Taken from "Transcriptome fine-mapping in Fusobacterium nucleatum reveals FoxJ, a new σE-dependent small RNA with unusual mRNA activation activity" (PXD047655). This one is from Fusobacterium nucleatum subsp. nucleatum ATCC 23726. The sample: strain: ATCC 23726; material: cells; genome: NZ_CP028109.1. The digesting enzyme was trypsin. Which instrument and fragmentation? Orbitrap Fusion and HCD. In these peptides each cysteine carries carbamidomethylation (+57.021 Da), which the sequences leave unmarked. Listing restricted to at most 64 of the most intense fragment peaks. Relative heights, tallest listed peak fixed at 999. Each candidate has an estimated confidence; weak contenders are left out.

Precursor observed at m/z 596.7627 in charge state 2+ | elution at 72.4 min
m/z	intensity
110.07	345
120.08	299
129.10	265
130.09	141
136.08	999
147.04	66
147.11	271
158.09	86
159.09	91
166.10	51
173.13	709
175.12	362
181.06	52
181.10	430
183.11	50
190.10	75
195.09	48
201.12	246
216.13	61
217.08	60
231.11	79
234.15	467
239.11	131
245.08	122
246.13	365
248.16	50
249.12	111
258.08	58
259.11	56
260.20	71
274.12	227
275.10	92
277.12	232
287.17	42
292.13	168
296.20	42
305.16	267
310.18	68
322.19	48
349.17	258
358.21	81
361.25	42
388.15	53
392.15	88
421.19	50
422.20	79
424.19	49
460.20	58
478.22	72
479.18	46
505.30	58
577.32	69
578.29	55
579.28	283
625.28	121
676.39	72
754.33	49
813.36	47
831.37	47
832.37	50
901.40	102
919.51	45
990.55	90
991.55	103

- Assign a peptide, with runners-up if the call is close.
  YQFEFEN[+0.9840]SK
ID confidence: 0.99
Lower-ranked matches: n/a

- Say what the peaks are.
  y1 147.11; y2 234.15; y3 349.17; y4 478.22; y5 625.28; y6 754.33; y7 901.40; b2 292.13; y1-H2O 129.10; y1-NH3 130.09; y2-H2O 216.13; y4-H2O 460.20; b2-H2O 274.12; b2-NH3 275.10; b3-H2O 421.19; internal FEN[+0.9840] 392.15; internal FEF 424.19; internal FEN[+0.9840]S 479.18; imm(F) 120.08; imm(Y) 136.08

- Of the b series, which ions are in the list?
  b2.